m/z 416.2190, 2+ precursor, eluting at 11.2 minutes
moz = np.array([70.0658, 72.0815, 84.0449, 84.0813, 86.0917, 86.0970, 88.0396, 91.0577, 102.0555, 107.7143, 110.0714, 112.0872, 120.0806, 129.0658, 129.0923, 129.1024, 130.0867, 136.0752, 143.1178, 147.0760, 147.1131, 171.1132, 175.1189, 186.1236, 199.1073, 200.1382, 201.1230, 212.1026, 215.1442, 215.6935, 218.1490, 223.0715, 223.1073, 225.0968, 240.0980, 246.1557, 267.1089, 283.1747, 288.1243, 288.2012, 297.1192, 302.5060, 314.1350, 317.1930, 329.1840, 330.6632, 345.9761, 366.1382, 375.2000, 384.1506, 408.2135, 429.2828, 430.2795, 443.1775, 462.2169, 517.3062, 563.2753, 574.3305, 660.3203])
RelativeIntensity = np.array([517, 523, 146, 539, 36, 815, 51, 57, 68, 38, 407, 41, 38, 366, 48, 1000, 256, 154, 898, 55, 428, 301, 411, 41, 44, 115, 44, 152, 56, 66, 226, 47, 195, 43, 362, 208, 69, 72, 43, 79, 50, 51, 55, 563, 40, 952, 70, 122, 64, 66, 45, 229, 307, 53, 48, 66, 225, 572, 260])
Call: EQGSIAAR (very high)
Modifications: none | Elemental formula: C33H58N12O13 | Mass error: -1.4 ppm | Explained intensity: 29% | Order taken from the database: E1-Q2
Ion assignments:
  84.04 E-H2O immonium
  86.10 L/I immonium
  102.06 a1+
  112.09 R-NH3 immonium
  175.12 y1+
  240.10 b2-H2O+
  246.16 y2+
  297.12 b3-H2O+
  317.19 y3+
  329.18 int. GSIA
  384.15 b4-H2O+
  430.28 y4+
  517.31 y5+
  574.33 y6+

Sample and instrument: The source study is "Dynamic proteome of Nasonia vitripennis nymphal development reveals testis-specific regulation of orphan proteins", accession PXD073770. Sampled organism(s): Nasonia vitripennis. The digesting enzyme was trypsin. Recorded on Q Exactive HF.